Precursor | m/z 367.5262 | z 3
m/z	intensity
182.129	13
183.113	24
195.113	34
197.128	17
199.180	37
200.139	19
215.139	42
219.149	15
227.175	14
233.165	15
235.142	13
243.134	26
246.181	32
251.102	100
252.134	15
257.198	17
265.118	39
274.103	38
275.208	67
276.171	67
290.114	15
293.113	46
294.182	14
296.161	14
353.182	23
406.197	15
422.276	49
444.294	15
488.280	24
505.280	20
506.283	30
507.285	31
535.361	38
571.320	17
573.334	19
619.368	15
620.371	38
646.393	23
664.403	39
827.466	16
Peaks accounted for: 257.198 = y2-H2O; 274.103 = b3; 275.208 = y2; 406.197 = internal YEL; 422.276 = y3; 535.361 = y4; 646.393 = y5-H2O; 664.403 = y5; 827.466 = y6
Peptide: TGDYELFKK (99%)
Modifications: none | Elemental formula: C51H77N11O16 | Calculated monoisotopic mass: 1099.5550 Da | Error: +1.6 ppm | Cleavages seen: 5 of 8 | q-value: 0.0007 | Taxon: Chlorobaculum tepidum | Neutral mass: 1099.557 Da

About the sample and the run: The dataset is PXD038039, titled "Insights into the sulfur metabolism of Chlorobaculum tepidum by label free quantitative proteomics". The biological material was derived from Chlorobaculum tepidum TLS. The sample: material: whole cell lysate; time: 40 hours post incubation. The protease here was trypsin. The data were collected using HCD fragmentation.